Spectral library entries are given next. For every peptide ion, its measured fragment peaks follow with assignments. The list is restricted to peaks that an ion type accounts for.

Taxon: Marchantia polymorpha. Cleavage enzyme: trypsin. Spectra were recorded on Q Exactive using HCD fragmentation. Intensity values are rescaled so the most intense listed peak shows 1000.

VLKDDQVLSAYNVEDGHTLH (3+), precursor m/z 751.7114
(101.072 269) [immonium Q] | (110.072 492) [immonium H] | (136.076 1000) [immonium Y] |
(156.077 498) [y1] | (185.166 364) [a2] | (213.161 273) [b2] |
(370.206 176) [y3] | (679.326 222) [y6] | (699.366 259) [b6] |
(790.352 189) [y7-H2O] | (798.434 284) [b7] | (808.360 503) [y7] |
(907.422 208) [y8] | (1021.465 284) [y9] | (1069.586 221) [b10]
Est. probability: 0.99